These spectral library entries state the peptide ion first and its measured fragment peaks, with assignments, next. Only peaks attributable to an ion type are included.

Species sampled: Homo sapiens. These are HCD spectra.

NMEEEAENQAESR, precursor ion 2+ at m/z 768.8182
pk 175.120 9 (y1);
pk 201.087 6 (int(EA));
pk 218.097 64 (a2);
pk 229.065 21 (b2-17);
pk 231.099 6 (int(EE-28));
pk 241.083 16 (int(EE-18));
pk 246.092 79 (b2);
pk 259.094 17 (int(EE));
pk 261.091 10 (int(ME));
pk 262.152 43 (y2);
pk 312.121 2 (int(EEA-18));
pk 330.130 2 (int(EEA));
pk 357.123 3 (b3-18);
pk 358.108 9 (b3-17);
pk 370.125 10 (int(EEE-18));
pk 375.135 49 (b3);
pk 388.137 10 (int(EEE));
pk 390.134 3 (int(MEE));
pk 391.195 21 (y3);
pk 462.233 33 (y4);
pk 486.165 3 (b4-18);
pk 487.152 4 (b4-17);
pk 504.178 14 (b4);
pk 519.176 2 (int(MEEE));
pk 590.294 16 (y5);
pk 633.221 7 (b5);
pk 704.337 61 (y6);
pk 815.375 2 (y7-18);
pk 816.357 8 (y7-17);
pk 833.380 65 (y7);
pk 886.398 3 (y8-18);
pk 887.387 6 (y8-17);
pk 904.415 96 (y8);
pk 1015.454 18 (y9-18);
pk 1033.459 82 (y9);
pk 1144.491 11 (y10-18);
pk 1162.502 100 (y10);
pk 1273.523 12 (y11-18);
pk 1274.532 14 (y11-18 isotope);
pk 1291.549 89 (y11)
Chance of being right: 0.99